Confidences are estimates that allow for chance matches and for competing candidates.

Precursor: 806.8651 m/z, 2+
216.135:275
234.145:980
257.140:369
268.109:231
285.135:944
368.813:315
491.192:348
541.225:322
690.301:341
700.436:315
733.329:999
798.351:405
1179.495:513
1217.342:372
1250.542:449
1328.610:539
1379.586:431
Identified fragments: {"y2 +SK": 234.145, "y12": 1328.610, "y13++ +H": 733.329, "b2 +FH": 285.135, "b8++": 491.192, "b10 +VV": 1179.495, "b11 +A": 1250.542, "b12 +E": 1379.586, "b12++": 690.301, "y2-H2O": 216.135, "a2": 257.140, "precursor-NH3++": 798.351}
Suggested sequence: FHEDEHGEVVAESK
Assignment confidence: 90%
Other contenders: nothing close
Elemental formula: C69H101N19O26
Theoretical neutral mass: 1611.7165 Da
Matched intensity: 81%
Cleavages seen: 6 of 13
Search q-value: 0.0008
Precursor neutral mass: 1611.716 Da
Residues whose order the peaks leave open: E3-E8, S13-K14

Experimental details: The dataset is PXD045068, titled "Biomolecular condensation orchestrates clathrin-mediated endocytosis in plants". Organism of origin: Arabidopsis thaliana. PSB-D Arabidopsis cell suspension cultures expressing AtEH1-linker-TurboID; biotinylated proteins streptavidin-enriched and digested; LC-MS/MS on Q Exactive; Mascot search; enrichment scored against unrelated-bait TurboID datasets. Sample details: strain: PSB-D; material: cell suspension culture. Proteins were cut into peptides with trypsin. The instrument was Q Exactive.